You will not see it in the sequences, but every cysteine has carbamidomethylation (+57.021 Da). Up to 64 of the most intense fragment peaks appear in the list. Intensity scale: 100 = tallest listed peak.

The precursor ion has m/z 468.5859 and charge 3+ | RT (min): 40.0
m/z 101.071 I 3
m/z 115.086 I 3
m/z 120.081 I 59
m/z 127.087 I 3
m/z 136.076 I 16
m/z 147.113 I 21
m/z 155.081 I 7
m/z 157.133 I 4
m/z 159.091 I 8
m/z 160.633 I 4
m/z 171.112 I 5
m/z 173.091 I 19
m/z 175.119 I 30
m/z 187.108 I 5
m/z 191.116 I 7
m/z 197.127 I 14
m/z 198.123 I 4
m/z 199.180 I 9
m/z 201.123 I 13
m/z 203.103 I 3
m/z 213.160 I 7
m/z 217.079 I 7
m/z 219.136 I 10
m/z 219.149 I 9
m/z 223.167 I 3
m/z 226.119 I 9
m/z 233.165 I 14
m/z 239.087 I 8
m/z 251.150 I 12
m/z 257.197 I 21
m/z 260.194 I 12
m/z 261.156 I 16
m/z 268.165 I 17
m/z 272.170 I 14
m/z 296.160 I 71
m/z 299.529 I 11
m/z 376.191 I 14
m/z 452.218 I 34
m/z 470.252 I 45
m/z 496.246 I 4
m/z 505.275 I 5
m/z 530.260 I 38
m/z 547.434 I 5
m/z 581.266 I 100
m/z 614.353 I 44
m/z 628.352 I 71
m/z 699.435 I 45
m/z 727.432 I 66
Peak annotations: 147.113 [y1 +K], 261.156 [y2 +N], 530.260 [y5 +GPD], 628.352 [b6], 727.432 [b7 +V], 699.435 [a7], 268.165 [internal-PAV], 120.081 [imm F]
Ranked matches:
* GVRFPAVFGPDNK	fairly high
Molecular formula: C65H98N18O17; Mass error: +0.1 ppm; Share of listed intensity explained: 35%; Bond coverage: 5 of 12; Protein's organism: Chlamydomonas reinhardtii; Measured neutral mass: 1402.736 Da; Residues whose order the peaks leave open: G1-A6, G9-D11

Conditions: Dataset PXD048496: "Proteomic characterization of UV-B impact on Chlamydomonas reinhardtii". Sample from Chlamydomonas reinhardtii. The digestion used trypsin. Spectra from Q Exactive HF.